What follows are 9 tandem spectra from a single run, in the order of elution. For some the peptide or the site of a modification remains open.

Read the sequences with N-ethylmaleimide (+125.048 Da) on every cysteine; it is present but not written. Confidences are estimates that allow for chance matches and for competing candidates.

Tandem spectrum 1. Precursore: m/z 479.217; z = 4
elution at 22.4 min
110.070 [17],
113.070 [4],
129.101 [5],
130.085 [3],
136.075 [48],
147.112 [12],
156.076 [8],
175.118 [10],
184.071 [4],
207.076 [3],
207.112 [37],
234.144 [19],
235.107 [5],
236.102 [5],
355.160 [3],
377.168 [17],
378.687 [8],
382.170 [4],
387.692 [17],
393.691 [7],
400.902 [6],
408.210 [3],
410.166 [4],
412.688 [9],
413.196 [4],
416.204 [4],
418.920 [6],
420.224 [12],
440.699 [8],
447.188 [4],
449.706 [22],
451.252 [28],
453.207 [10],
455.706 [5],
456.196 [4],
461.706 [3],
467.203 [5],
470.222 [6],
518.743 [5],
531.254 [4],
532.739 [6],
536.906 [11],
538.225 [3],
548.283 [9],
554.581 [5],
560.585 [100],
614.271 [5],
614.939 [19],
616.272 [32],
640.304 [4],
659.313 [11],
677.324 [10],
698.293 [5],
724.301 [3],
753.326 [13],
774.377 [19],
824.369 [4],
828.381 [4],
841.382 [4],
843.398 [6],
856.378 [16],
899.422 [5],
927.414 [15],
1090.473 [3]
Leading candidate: AYAGRPEESEAHYYDR
Posterior probability: 0.99
Lower-ranked matches: n/a
Monoisotopic mass: 1912.8340 Da
Neutral mass: 1912.839 Da
Matched peaks:
| m/z | ion |
|---|---|
| 175.118 | y1+ |
| 453.207 | y3+ |
| 616.272 | y4+ |
| 753.326 | y5+ |
| 377.168 | y5++ |
| 824.369 | y6+ |
| 412.688 | y6++ |
| 698.293 | y11++ |
| 536.906 | y13+++ |
| 560.585 | y14+++ |
| 614.939 | y15+++ |
| 235.107 | b2+ |
| 1090.473 | b10+ |
| 207.112 | a2+ |
| 110.070 | Imm-H |
| 136.075 | Imm-Y |

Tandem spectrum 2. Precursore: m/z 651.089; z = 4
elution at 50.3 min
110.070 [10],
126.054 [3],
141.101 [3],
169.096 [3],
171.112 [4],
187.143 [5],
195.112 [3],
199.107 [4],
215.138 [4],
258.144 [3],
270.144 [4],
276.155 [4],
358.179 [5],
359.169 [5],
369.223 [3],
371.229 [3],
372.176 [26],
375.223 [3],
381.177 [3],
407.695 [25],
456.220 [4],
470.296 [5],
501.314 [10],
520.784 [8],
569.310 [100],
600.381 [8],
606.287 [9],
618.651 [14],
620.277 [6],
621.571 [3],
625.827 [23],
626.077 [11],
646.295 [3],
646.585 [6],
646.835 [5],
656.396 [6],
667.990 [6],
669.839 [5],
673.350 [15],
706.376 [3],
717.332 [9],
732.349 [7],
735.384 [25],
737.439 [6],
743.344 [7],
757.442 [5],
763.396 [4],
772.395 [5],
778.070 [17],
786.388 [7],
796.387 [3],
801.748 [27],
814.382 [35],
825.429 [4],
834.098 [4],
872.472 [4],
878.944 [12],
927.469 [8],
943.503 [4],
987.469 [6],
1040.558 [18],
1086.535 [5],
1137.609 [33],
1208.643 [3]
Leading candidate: TPAQSVPRDPTLSEAENAHVLAAAR
Posterior probability: 0.90
Lower-ranked matches: n/a
Monoisotopic mass: 2600.3307 Da
Neutral mass: 2600.327 Da
Matched peaks:
| m/z | ion |
|---|---|
| 501.314 | y5+ |
| 600.381 | y6+ |
| 737.439 | y7+ |
| 369.223 | y7++ |
| 669.839 | y13++ |
| 825.429 | y16++ |
| 673.350 | y19+++ |
| 706.376 | y20+++ |
| 735.384 | y21+++ |
| 778.070 | y22+++ |
| 801.748 | y23+++ |
| 834.098 | y24+++ |
| 625.827 | y24++++ |
| 199.107 | b2+ |
| 270.144 | b3+ |
| 667.990 | b19+++ |
| 381.177 | b4-NH3+ |
| 171.112 | a2+ |
| 646.585 | precursor-H2O++++ |
| 646.835 | precursor-NH3++++ |
| 110.070 | Imm-H |
| 626.077 | y24++++ M+1 |

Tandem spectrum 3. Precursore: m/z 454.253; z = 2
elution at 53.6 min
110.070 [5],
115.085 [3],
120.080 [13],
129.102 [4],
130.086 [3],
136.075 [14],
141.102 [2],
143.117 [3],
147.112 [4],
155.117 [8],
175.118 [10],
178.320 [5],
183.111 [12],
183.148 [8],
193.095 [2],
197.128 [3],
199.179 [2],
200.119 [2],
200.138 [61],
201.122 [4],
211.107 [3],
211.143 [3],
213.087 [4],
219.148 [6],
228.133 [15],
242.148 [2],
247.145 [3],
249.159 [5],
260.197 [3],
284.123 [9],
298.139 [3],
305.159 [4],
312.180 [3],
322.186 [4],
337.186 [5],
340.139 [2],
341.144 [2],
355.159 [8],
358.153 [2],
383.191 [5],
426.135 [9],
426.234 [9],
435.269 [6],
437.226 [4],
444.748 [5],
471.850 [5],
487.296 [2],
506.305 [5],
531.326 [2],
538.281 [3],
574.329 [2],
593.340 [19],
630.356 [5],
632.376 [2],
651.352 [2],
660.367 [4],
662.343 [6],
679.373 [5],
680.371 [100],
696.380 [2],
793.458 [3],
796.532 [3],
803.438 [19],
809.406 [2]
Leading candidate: NLSSALFR
Posterior probability: 0.99
Lower-ranked matches: n/a
Monoisotopic mass: 906.4923 Da
Neutral mass: 906.491 Da
Matched peaks:
| m/z | ion |
|---|---|
| 175.118 | y1+ |
| 322.186 | y2+ |
| 435.269 | y3+ |
| 506.305 | y4+ |
| 593.340 | y5+ |
| 680.371 | y6+ |
| 793.458 | y7+ |
| 228.133 | b2+ |
| 305.159 | y2-NH3+ |
| 211.107 | b2-NH3+ |
| 298.139 | b3-NH3+ |
| 200.138 | a2+ |
| 183.111 | int. LS-H2O |
| 201.122 | int. LS |
| 120.080 | Imm-F |

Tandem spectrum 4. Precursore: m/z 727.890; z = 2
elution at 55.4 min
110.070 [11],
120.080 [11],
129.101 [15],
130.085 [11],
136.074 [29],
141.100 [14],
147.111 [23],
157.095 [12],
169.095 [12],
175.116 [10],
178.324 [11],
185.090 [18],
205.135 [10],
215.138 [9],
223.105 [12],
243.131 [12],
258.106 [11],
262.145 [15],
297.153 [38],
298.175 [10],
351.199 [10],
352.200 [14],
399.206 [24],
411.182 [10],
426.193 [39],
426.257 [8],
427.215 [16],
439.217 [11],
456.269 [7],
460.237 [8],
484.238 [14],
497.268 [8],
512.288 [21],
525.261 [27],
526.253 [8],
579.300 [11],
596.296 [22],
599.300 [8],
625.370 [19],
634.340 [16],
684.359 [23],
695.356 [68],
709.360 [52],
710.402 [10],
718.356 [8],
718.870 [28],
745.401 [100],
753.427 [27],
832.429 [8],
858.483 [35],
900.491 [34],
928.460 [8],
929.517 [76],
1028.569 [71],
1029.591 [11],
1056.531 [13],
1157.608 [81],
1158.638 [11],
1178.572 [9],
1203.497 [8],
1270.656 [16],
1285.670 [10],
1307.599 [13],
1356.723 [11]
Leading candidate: SPIEQFQIIHSR
Posterior probability: 0.99
Lower-ranked matches: n/a
Monoisotopic mass: 1453.7678 Da
Neutral mass: 1453.765 Da
Matched peaks:
| m/z | ion |
|---|---|
| 175.116 | y1+ |
| 262.145 | y2+ |
| 399.206 | y3+ |
| 512.288 | y4+ |
| 625.370 | y5+ |
| 753.427 | y6+ |
| 900.491 | y7+ |
| 1157.608 | y9+ |
| 579.300 | y9++ |
| 684.359 | y11++ |
| 185.090 | b2+ |
| 298.175 | b3+ |
| 427.215 | b4+ |
| 157.095 | a2+ |
| 718.870 | precursor-H2O++ |
| 110.070 | Imm-H |
| 120.080 | Imm-F |

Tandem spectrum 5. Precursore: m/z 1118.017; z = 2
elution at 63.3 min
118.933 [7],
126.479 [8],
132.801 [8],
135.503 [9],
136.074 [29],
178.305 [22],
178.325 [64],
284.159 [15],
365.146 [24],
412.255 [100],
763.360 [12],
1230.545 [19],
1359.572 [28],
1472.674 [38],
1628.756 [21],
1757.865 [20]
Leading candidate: NSYIEGVIENETEETDPPAK
Posterior probability: 0.90
Lower-ranked matches: n/a
Monoisotopic mass: 2234.0227 Da
Neutral mass: 2234.019 Da
Matched peaks:
| m/z | ion |
|---|---|
| 412.255 | y4+ |
| 1230.545 | y11+ |
| 1359.572 | y12+ |
| 1472.674 | y13+ |
| 1628.756 | y15+ |
| 365.146 | b3+ |
| 763.360 | b7+ |
| 136.074 | Imm-Y |

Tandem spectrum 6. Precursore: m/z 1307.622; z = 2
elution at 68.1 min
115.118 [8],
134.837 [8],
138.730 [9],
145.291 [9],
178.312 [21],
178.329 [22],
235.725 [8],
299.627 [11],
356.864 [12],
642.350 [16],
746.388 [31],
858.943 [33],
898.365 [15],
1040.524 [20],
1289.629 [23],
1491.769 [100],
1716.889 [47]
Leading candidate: EMLMYTEPGAPPVASPAETPVDSPK
Posterior probability: 0.60
Lower-ranked matches: n/a
Neutral mass: 2613.229 Da
Matched peaks:
| m/z | ion |
|---|---|
| 642.350 | y6+ |
| 1040.524 | y10+ |
| 1491.769 | y15+ |
| 746.388 | y15++ |
| 1716.889 | y18+ |
| 858.943 | y18++ |
| 898.365 | b7+ |

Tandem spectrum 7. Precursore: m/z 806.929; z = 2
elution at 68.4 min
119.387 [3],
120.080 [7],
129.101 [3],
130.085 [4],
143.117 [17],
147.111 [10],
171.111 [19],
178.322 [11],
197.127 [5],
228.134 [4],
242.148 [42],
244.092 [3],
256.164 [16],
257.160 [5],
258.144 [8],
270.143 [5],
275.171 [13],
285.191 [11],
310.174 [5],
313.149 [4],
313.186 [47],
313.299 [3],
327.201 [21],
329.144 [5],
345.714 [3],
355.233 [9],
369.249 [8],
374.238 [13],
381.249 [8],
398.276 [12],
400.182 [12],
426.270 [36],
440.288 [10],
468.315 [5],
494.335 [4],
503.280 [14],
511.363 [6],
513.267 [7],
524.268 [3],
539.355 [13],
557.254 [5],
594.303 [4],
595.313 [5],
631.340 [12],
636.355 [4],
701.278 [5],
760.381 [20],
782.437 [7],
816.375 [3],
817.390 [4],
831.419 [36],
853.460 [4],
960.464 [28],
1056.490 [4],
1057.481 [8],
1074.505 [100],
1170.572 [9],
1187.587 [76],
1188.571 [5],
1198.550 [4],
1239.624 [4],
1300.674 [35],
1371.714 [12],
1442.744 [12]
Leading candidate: AVAALLNEAEQEVQK
Posterior probability: 0.99
Lower-ranked matches: n/a
Monoisotopic mass: 1611.8468 Da
Neutral mass: 1611.843 Da
Matched peaks:
| m/z | ion |
|---|---|
| 147.111 | y1+ |
| 275.171 | y2+ |
| 374.238 | y3+ |
| 503.280 | y4+ |
| 631.340 | y5+ |
| 760.381 | y6+ |
| 831.419 | y7+ |
| 960.464 | y8+ |
| 1074.505 | y9+ |
| 1187.587 | y10+ |
| 594.303 | y10++ |
| 1300.674 | y11+ |
| 1371.714 | y12+ |
| 1442.744 | y13+ |
| 171.111 | b2+ |
| 242.148 | b3+ |
| 313.186 | b4+ |
| 426.270 | b5+ |
| 539.355 | b6+ |
| 782.437 | b8+ |
| 1239.624 | b12+ |
| 129.101 | y1-H2O+ |
| 130.085 | y1-NH3+ |
| 257.160 | y2-H2O+ |
| 258.144 | y2-NH3+ |
| 1056.490 | y9-H2O+ |
| 1057.481 | y9-NH3+ |
| 1170.572 | y10-NH3+ |
| 143.117 | a2+ |
| 285.191 | a4+ |
| 398.276 | a5+ |
| 511.363 | a6+ |
| 228.134 | int. LN |
| 244.092 | int. NE |
| 256.164 | int. AAL |
| 329.144 | int. AEQ |
| 355.233 | int. VAAL |
| 369.249 | int. AALL |

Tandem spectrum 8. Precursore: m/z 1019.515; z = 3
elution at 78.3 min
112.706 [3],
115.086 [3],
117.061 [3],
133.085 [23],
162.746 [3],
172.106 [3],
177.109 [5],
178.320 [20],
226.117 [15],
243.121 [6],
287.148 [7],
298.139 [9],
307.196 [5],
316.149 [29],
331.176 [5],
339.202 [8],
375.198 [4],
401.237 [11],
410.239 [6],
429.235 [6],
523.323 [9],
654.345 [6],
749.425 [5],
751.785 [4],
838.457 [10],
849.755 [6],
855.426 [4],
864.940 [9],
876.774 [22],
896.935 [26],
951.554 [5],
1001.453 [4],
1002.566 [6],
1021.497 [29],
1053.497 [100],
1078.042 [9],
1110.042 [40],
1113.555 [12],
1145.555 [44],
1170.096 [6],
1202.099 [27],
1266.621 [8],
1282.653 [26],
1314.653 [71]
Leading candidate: LSDLPQLALPTDYPRPSGENALSM[Oxidation]VEAR
Posterior probability: 0.90
Lower-ranked matches: n/a
Monoisotopic mass: 3055.5285 Da
Neutral mass: 3055.523 Da
Matched peaks:
| m/z | ion |
|---|---|
| 375.198 | y3+ |
| 896.935 | y16++ |
| 1053.497 | y19++ |
| 1110.042 | y20++ |
| 1145.555 | y21++ |
| 1202.099 | y22++ |
| 1314.653 | y24++ |
| 316.149 | b3+ |
| 429.235 | b4+ |
| 654.345 | b6+ |
| 838.457 | b8+ |
| 951.554 | b9+ |
| 864.940 | y16-CH4SO++ |
| 1021.497 | y19-CH4SO++ |
| 1078.042 | y20-CH4SO++ |
| 1113.555 | y21-CH4SO++ |
| 1170.096 | y22-CH4SO++ |
| 1282.653 | y24-CH4SO++ |
| 298.139 | b3-H2O+ |
| 749.425 | b7-H2O+ |
| 401.237 | a4+ |
| 226.117 | int. PQ |
| 339.202 | int. LPQ |
| 410.239 | int. PQLA |
| 523.323 | int. PQLAL |

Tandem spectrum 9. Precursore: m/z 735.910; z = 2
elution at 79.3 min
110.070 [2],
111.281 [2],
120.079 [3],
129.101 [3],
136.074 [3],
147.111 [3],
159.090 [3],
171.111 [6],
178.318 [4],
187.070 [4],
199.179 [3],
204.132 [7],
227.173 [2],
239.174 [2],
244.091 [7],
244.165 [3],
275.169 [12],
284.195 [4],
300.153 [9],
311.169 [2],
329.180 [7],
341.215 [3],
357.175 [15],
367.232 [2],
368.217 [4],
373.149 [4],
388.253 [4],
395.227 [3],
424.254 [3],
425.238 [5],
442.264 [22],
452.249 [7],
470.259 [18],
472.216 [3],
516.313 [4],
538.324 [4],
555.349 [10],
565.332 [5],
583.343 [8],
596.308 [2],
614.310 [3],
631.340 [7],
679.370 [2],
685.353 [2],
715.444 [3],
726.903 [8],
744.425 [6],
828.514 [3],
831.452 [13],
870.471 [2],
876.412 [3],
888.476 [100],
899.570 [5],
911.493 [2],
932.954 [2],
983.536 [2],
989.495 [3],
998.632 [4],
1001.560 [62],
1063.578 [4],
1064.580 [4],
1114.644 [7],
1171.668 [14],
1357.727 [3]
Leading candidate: LGEGLIGSIDQIAGK
Posterior probability: 0.99
Lower-ranked matches: n/a
Monoisotopic mass: 1469.8090 Da
Neutral mass: 1469.805 Da
Matched peaks:
| m/z | ion |
|---|---|
| 147.111 | y1+ |
| 204.132 | y2+ |
| 275.169 | y3+ |
| 388.253 | y4+ |
| 516.313 | y5+ |
| 631.340 | y6+ |
| 744.425 | y7+ |
| 831.452 | y8+ |
| 888.476 | y9+ |
| 1001.560 | y10+ |
| 1114.644 | y11+ |
| 1171.668 | y12+ |
| 1357.727 | y14+ |
| 679.370 | y14++ |
| 171.111 | b2+ |
| 300.153 | b3+ |
| 357.175 | b4+ |
| 470.259 | b5+ |
| 583.343 | b6+ |
| 129.101 | y1-H2O+ |
| 614.310 | y6-NH3+ |
| 870.471 | y9-H2O+ |
| 983.536 | y10-H2O+ |
| 452.249 | b5-H2O+ |
| 565.332 | b6-H2O+ |
| 329.180 | a4+ |
| 442.264 | a5+ |
| 555.349 | a6+ |
| 726.903 | precursor-H2O++ |
| 187.070 | int. GE |
| 199.179 | int. LI-CO |
| 227.173 | int. LI |
| 244.091 | int. DQ |
| 284.195 | int. GLI |
| 341.215 | int. GLIG |

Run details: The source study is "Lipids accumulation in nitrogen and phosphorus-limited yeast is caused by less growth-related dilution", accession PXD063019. The study covers Yarrowia lipolytica and Rhodotorula toruloides. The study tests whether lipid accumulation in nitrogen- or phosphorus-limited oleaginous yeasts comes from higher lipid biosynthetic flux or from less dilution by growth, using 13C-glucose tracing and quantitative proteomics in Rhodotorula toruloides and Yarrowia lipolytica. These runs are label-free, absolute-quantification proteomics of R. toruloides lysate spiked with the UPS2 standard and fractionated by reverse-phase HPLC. The sample: strain: IFO0880; material: cells; method: label-free data-dependent acquisition, Orbitrap Fusion Lumos. Enzyme: trypsin. Frag. method: HCD.